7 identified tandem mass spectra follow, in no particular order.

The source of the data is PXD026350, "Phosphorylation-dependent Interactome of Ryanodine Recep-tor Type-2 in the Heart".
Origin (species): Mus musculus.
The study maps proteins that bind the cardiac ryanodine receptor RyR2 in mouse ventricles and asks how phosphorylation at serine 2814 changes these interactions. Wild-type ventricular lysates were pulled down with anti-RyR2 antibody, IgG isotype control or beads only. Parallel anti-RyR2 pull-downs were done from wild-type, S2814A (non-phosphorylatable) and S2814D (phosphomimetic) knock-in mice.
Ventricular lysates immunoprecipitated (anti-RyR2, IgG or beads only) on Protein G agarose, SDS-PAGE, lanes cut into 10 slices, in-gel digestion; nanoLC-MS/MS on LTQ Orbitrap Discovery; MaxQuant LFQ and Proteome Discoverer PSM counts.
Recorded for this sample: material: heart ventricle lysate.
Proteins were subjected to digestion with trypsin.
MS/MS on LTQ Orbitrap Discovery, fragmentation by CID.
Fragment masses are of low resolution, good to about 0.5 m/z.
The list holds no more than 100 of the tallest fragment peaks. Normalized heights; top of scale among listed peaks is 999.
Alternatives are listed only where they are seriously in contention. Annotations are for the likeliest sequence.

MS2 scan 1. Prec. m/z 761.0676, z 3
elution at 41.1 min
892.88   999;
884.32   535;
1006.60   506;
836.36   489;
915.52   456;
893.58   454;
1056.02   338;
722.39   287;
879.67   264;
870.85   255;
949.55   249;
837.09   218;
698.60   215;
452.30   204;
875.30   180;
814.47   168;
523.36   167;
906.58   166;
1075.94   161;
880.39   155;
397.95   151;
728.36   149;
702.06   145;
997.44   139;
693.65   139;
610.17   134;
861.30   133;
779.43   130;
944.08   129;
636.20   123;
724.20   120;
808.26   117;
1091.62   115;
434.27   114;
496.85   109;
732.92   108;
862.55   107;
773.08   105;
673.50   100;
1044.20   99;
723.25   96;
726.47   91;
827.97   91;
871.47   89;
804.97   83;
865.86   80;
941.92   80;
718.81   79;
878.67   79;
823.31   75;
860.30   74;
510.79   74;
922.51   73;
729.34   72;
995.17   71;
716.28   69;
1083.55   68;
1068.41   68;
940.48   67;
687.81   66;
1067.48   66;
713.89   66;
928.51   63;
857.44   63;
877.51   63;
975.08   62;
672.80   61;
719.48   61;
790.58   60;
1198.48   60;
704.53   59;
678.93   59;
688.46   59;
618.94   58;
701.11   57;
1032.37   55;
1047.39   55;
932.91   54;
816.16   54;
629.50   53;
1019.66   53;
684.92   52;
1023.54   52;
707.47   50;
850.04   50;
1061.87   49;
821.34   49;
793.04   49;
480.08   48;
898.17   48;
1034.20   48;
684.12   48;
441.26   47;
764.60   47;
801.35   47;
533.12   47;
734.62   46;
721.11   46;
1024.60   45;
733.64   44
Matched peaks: 452.30 (y4) | 523.36 (y5 +A) | 879.67 (y9) | 1083.55 (y11 +GM(ox)) | 779.43 (y15^2) | 836.36 (y16^2 +N) | 892.88 (y17^2 +L) | 949.55 (y18^2 +I) | 1006.60 (y19^2 +N) | 1056.02 (y20^2 +V) | 1091.62 (y21^2 +A) | 702.06 (b13^2) | 773.08 (b15^2 +AA) | 880.39 (b17^2 +TL) | 915.52 (b18^2 +A) | 944.08 (b19^2 +G) | 434.27 (y4-H2O) | 719.48 (y7-H2O) | 906.58 (b18-H2O^2) | 722.39 (y14^2 or y21-H2O^3) | 728.36 (y21^3 or b14-H2O^2)
Rank 1: VAVNILNNGRFGM(ox)AATLAGTM(ox)K
Reliability: 99%
Next best: none in contention

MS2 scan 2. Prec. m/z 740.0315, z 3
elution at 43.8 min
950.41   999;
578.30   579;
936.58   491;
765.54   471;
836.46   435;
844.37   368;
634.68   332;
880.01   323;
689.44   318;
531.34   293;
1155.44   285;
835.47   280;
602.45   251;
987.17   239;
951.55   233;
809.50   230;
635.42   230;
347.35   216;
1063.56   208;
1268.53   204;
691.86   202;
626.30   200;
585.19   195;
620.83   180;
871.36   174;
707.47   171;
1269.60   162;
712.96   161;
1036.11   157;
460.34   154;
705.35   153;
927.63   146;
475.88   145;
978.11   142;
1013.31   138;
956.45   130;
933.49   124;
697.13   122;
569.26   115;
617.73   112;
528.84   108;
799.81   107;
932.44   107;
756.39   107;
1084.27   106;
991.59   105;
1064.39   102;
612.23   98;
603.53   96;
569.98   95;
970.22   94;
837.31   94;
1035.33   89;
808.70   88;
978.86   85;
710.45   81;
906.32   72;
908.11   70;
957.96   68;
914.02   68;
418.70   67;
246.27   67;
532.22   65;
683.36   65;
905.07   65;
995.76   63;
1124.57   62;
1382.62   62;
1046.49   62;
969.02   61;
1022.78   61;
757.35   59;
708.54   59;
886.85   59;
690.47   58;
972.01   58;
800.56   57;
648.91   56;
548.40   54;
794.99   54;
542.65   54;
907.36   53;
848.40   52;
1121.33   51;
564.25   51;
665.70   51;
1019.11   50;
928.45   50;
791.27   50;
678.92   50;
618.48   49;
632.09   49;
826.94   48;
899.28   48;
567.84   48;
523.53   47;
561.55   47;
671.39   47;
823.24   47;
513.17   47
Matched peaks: 246.27 (y2 +AR) | 347.35 (y3 +T) | 460.34 (y4 +L) | 531.34 (y5 +A) | 602.45 (y6 +A) | 689.44 (y7 +S) | 836.46 (y8 +M(ox)) | 418.70 (y8^2) | 950.41 (y9 +N) | 475.88 (y9^2) | 1063.56 (y10 +L) | 567.84 (y11^2 +A) | 632.09 (y12^2 +Q) | 705.35 (y13^2 +M(ox)) | 957.96 (y17^2) | 1036.11 (y18^2 +R) | 710.45 (b5) | 809.50 (b6 +V) | 956.45 (b7 +M(ox)) | 1155.44 (b9 +QA) | 578.30 (b9^2) | 1268.53 (b10 +L) | 634.68 (b10^2) | 1382.62 (b11 +N) | 691.86 (b11^2) | 765.54 (b12^2 +M(ox)) | 844.37 (b14^2 +SA) | 880.01 (b15^2 +A) | 936.58 (b16^2 +L) | 987.17 (b17^2 +T) | 1022.78 (b18^2 +A) | 671.39 (y7-H2O) | 564.25 (b4-NH3) | 569.26 (b9-H2O^2) | 756.39 (b12-H2O^2) | 835.47 (b14-H2O^2) | 927.63 (b16-H2O^2) | 978.11 (b17-H2O^2) | 603.53 (y6 isotope) | 690.47 (y7 isotope) | 837.31 (y8 isotope) | 951.55 (y9 isotope) | 1064.39 (y10 isotope) | 1269.60 (b10 isotope)
Rank 1: FRYNEVM(ox)QALNM(ox)SAALTAR
Reliability: 99%
Next best: none in contention

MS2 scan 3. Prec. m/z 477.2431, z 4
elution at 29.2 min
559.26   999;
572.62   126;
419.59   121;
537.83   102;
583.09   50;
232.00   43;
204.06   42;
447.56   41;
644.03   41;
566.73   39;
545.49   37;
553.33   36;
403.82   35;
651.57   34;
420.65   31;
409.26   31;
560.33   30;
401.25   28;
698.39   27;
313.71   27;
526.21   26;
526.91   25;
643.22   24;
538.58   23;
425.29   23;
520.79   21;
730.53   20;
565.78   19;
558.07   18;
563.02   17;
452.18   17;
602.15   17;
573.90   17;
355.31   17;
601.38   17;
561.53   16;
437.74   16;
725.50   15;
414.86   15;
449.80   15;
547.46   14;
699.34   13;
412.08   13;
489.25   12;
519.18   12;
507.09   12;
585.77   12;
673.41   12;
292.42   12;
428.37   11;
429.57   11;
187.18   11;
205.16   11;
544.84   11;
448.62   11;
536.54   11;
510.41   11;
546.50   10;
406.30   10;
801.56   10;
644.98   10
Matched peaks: 545.49 (y5) | 730.53 (y7 +GK) | 401.25 (y8^2 +A) | 526.21 (y10^2 +IH) | 651.57 (y12^2 +HL) | 559.26 (y15^3 +PEM(ox)) | 232.00 (b2 +C(cam)A) | 419.59 (b7-H2O^2) | 204.06 (a2) | 546.50 (y5 isotope)
Rank 1: C(cam)APEM(ox)HLIHAGKGEAIR
Reliability: 99%
Next best: none in contention

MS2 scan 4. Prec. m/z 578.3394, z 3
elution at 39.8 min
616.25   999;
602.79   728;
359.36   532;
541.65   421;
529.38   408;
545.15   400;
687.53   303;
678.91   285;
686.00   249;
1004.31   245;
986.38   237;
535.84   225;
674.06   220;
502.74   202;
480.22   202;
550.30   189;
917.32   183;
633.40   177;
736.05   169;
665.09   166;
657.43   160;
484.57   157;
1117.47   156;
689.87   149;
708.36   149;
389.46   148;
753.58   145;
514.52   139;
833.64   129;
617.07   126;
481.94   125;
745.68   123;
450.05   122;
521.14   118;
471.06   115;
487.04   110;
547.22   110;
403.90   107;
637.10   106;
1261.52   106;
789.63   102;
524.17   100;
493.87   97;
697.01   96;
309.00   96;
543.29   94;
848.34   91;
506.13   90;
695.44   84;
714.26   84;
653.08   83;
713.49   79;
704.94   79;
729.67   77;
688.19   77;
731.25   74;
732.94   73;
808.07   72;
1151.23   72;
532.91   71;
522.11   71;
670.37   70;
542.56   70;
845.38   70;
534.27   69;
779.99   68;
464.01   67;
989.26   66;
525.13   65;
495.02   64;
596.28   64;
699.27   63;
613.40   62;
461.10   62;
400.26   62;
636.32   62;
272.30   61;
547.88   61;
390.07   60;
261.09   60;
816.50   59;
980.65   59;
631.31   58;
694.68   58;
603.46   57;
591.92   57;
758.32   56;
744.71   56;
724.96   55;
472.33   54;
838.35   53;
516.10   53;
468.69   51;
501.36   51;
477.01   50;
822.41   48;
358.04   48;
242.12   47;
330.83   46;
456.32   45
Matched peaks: 359.36 (y3 +PSR) | 529.38 (y5 +GI) | 616.25 (y6 +S) | 816.50 (y8 +SI) | 516.10 (y10^2 +SQ) | 633.40 (y12^2 +YA) | 917.32 (b8) | 1004.31 (b9 +S) | 502.74 (b9^2) | 1117.47 (b10 +I) | 602.79 (b11^2 +S) | 1261.52 (b12 +G) | 687.53 (b13^2 +I) | 779.99 (b15^2 +PS) | 493.87 (b9-H2O^2) | 550.30 (b10-H2O^2) | 678.91 (b13-H2O^2) | 617.07 (y6 isotope)
Rank 1: LLIKYASQSISGIPSR
Reliability: 99%
Next best: none in contention

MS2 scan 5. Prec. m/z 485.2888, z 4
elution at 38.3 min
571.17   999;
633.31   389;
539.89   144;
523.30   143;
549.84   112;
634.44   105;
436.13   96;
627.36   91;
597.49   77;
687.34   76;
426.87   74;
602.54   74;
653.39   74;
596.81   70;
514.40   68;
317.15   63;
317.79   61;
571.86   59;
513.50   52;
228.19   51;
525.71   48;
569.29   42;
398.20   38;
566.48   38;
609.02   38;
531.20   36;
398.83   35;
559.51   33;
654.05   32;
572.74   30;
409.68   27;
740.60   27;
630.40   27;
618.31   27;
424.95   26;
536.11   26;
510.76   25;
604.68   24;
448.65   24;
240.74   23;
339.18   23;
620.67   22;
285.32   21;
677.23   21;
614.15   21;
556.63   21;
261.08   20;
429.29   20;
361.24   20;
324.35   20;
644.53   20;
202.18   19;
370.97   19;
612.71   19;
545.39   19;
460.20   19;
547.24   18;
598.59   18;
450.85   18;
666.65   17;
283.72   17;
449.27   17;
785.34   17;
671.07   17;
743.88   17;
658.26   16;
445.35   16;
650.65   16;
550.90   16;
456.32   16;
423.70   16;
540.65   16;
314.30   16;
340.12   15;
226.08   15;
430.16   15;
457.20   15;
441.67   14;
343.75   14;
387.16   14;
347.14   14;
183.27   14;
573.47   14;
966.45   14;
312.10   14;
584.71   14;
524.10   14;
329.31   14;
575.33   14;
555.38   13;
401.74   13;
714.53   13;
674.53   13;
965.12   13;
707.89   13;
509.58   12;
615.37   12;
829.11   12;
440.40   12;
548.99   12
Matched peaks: 633.31 (y5) | 630.40 (y10^2) | 571.17 (y14^3) | 228.19 (b2 +VK) | 523.30 (b9^2) | 653.39 (b11^2 +FL) | 436.13 (b11^3 or b4-NH3) | 634.44 (y5 isotope)
Rank 1: VKPQLLKTHFLPLM(ox)EK
Reliability: 99%
Next best: none in contention

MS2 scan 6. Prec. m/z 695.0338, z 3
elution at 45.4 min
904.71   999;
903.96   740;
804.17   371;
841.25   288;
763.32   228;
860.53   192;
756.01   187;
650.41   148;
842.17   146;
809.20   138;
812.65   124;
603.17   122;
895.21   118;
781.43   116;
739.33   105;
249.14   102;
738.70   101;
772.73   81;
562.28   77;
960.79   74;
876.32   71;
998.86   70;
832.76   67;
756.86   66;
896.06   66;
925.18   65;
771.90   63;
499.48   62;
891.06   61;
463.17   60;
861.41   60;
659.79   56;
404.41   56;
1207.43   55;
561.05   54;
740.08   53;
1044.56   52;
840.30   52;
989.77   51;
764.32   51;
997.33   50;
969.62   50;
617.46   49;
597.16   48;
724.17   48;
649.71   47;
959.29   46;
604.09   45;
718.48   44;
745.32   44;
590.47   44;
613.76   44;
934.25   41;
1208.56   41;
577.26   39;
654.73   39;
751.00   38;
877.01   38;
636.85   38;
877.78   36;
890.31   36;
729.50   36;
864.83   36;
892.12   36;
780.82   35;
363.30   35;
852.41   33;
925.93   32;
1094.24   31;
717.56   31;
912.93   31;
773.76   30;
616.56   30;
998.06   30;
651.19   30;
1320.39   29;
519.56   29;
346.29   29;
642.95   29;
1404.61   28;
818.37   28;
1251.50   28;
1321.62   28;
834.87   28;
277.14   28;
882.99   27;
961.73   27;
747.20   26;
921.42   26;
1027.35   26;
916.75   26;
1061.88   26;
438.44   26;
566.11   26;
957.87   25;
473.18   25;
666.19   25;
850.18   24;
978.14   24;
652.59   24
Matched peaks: 650.41 (y5) | 763.32 (y6 +L) | 876.32 (y7 +L) | 738.70 (y12^2) | 804.17 (y13^2 +M) | 860.53 (y14^2 +L) | 903.96 (y15^2 +S) | 603.17 (y15^3) | 277.14 (b2 +YL) | 852.41 (b7) | 1207.43 (b10 +KNL) | 904.71 (b15^2) | 249.14 (a2) | 764.32 (y6 isotope) | 1208.56 (b10 isotope)
Rank 1: YLSLMEDKNLLLMDKEK
Reliability: 99%
Next best: none in contention

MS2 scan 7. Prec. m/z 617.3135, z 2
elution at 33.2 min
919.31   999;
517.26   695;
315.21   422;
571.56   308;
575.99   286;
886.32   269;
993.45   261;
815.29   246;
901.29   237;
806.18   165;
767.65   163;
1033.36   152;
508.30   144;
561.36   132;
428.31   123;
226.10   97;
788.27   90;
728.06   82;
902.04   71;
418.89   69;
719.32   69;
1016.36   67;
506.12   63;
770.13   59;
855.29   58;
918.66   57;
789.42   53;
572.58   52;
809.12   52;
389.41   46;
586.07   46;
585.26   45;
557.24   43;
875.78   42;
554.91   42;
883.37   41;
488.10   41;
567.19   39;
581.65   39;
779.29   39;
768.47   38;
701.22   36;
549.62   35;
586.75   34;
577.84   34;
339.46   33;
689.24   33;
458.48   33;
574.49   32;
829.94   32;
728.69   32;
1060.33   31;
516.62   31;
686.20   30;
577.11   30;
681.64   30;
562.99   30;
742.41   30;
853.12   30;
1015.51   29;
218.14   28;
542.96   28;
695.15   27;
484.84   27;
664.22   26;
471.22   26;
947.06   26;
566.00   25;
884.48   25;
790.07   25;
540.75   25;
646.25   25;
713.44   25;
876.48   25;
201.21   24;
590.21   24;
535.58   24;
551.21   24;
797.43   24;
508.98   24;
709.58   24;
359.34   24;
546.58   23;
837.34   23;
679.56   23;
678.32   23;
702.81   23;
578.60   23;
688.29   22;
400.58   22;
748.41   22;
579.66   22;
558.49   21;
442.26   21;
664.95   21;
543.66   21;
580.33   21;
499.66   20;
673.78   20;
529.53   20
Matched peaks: 315.21 (y3 +PKA) | 428.31 (y4 +L) | 815.29 (y8) | 886.32 (y9 +A) | 1033.36 (y10 +M(ox)) | 517.26 (y10^2) | 506.12 (b5) | 806.18 (b8 +DGQ) | 919.31 (b9 +L) | 508.30 (y10-H2O^2) | 488.10 (b5-H2O) | 788.27 (b8-H2O) | 901.29 (b9-H2O) | 789.42 (b8-H2O isotope)
Rank 1: SLM(ox)ASDGQLPKA
Reliability: 99%
Next best: none in contention